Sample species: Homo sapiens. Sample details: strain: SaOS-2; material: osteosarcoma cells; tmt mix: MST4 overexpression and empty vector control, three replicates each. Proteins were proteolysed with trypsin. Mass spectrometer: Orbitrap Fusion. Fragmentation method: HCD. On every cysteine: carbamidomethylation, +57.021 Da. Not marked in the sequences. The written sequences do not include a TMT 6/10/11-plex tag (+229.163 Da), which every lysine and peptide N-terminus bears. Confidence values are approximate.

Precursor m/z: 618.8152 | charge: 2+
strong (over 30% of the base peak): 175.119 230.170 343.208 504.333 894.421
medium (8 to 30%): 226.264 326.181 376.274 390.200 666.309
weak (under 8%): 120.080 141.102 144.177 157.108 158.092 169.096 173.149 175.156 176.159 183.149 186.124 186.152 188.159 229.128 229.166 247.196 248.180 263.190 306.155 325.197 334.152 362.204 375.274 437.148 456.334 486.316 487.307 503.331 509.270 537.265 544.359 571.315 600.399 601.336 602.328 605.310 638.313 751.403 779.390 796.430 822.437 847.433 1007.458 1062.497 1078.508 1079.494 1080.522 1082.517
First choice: CFELDPAR
Match probability: 98%
Modifications: only the fixed ones
Elemental formula: C51[13C]4H86N13[15N]O16S
Mass error: -1.1 ppm
Share of listed intensity explained: 69%
Bonds covered: 6 of 7
Protein match: Cell division cycle protein 20 homolog (CDC20, Q12834)
Protein positions: 472-479
Neutral mass: 1235.616 Da
Assigned peaks:
175.119	y1 +R
343.208	y3 +PA
571.315	y5 +LD
847.433	y7 +FE
390.200	b1 +C
537.265	b2 +F
666.309	b3 +E
779.390	b4 +L
894.421	b5 +D
1062.497	b7 +PA
157.108	y1-H2O
158.092	y1-NH3
229.128	y2-NH3
325.197	y3-H2O
326.181	y3-NH3
362.204	a1
509.270	a2
638.313	a3
751.403	a4
141.102	int PA-CO
169.096	int PA
120.080	imm(F)
230.170	tag ion